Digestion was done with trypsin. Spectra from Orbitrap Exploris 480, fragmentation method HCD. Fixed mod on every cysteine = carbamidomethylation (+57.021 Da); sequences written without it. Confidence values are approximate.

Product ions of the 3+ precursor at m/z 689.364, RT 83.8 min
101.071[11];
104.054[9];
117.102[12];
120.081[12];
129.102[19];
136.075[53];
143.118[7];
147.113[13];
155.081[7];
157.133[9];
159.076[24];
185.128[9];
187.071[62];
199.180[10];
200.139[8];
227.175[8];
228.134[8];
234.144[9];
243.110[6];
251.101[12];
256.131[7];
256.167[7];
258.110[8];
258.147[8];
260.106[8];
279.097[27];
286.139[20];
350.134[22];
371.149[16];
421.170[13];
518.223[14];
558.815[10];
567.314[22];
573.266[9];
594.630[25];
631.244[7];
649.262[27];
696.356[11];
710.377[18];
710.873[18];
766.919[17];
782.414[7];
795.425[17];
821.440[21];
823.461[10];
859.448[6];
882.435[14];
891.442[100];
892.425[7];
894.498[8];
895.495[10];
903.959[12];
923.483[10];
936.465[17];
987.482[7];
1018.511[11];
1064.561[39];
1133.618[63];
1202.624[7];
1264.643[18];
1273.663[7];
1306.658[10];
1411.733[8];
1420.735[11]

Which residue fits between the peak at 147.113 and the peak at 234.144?
The difference is 87.031, which corresponds to serine (S), residue mass 87.032.

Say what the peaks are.
Y immonium 136.075
y9+ 1064.561
b2+ 279.097
b3+ 350.134
y1-H2O+ 129.102
y12++ M+1 710.873
y12++ 710.377
y13++ 766.919
y1+ 147.113
b4+ 421.170
F immonium 120.081
a2+ 251.101
Q immonium 101.071
y14++ 823.461
y11+ 1306.658
y2+ 234.144
internal-DAA 258.110
y16++ 894.498
internal-AAI 256.167

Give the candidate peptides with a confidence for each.
YDAAIILNQPSLEKFESK
Confidence: 0.99
Probable second peptide in the scan: DAVPGTDFMPLQVEYKEK (3+, m/z 689.67): b2+ 187.071, b3+ 286.139, y4+ 567.314, y5+ 696.356, y6+ 795.425, y7+ 923.483, y9+ 1133.618, y11+ 1411.733